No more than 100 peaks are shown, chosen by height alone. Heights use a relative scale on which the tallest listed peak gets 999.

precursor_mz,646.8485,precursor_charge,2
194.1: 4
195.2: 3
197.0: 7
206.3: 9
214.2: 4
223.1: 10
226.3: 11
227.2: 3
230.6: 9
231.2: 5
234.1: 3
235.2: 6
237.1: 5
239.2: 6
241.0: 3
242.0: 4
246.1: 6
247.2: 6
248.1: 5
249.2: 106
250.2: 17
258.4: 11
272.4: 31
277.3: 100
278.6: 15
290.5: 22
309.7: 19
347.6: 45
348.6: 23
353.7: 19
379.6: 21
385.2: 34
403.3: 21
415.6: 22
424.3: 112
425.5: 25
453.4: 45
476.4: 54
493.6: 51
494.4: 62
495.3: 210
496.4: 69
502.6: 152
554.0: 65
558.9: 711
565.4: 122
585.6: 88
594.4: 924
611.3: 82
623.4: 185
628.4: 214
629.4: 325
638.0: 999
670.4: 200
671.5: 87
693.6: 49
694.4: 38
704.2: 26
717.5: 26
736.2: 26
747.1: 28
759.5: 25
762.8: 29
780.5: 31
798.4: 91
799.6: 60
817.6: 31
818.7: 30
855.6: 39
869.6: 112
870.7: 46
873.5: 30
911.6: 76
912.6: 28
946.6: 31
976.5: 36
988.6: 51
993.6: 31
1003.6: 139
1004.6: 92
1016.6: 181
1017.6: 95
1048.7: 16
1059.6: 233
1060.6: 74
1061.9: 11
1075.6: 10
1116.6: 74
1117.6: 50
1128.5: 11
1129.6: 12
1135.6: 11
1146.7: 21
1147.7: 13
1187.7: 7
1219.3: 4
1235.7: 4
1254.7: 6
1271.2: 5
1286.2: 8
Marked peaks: 249.2 (a_2); 277.3 (b_2); 424.3 (b_3); 425.5 (b_3 M+1); 476.4 (y_5); 495.3 (b_4); 496.4 (b_4 M+1); 502.6 (b_9^2); 558.9 (b_10^2); 565.4 (y_11^2); 594.4 (b_11^2); 623.4 (b_5); 638.0 (precursor-18^2); 670.4 (y_7); 671.5 (y_7 M+1); 780.5 (y_8-18); 798.4 (y_8); 817.6 (b_7); 869.6 (y_9); 870.7 (y_9 M+1); 1003.6 (b_9); 1004.6 (b_9 M+1); 1016.6 (y_10); 1017.6 (y_10 M+1); 1116.6 (b_10); 1117.6 (b_10 M+1)
Assignment: M[Dioxidation]IFAKPPSVLAS
Confidence: 90%
Error: -1.7 ppm
Share of listed intensity explained: 67%
Bond coverage: 9 of 11
Taxon: Synechocystis sp.
Observed mass: 1291.682 Da
Order not shown by the fragments: S8-V9

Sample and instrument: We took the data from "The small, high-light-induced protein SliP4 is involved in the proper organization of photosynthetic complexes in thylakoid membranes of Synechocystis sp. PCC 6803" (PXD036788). Sample origin: Synechocystis sp. PCC 6803. The protease used was trypsin. The spectra were recorded on LTQ Orbitrap Velos. MS2 resolution: low (0.5 m/z tolerance).